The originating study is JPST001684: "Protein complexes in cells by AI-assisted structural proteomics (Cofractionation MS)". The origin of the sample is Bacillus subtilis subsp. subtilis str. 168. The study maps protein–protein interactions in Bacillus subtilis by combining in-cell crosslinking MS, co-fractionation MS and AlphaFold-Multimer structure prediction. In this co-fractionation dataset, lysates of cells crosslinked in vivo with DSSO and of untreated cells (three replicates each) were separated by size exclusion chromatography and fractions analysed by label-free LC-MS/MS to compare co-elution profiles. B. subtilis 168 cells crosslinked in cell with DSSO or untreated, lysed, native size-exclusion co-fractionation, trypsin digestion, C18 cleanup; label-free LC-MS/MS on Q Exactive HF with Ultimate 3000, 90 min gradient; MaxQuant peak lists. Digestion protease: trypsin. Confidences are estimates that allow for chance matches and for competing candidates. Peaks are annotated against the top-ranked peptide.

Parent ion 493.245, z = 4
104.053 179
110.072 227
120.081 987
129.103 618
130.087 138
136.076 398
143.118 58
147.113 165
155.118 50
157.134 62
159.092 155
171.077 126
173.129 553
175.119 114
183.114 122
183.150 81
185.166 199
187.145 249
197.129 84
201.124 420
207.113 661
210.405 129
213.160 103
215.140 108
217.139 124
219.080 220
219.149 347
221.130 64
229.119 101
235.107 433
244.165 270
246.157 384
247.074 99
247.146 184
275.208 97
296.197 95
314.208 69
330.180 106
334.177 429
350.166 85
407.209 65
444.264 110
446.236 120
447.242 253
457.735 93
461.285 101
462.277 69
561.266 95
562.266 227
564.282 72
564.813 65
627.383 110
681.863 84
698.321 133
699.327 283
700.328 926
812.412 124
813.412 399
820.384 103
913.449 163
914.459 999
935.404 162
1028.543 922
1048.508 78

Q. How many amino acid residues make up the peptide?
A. It contains 16 residues.

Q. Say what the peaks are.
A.
y_1 +K: 147.11
y_2 +K: 275.21
y_3 +W: 461.29
y_6 +DED: 820.38
y_7 +D: 935.40
y_8 +L: 1048.51
y_8 3+: 350.17
b_2 +AY: 235.11
b_4 +KV: 462.28
y_1-H2O: 129.10
y_1-NH3: 130.09
b_4-H2O: 444.26
a_2: 207.11
Imm-M: 104.05
Imm-Y: 136.08
Imm-W: 159.09

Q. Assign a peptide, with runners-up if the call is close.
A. AYKVTLDMLDDEDWKK 0.99

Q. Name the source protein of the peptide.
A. Uncharacterized protein YpgR (ypgR, P54169), residues 207 to 222.

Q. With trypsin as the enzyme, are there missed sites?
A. The number of missed sites is 2: after K3 and K15.

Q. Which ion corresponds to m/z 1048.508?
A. m/z 1048.508, ion y_8, the last 8 residues (LDDEDWKK), charge 1+.

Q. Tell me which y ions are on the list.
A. y1, y2, y3, y6, y7 and y8.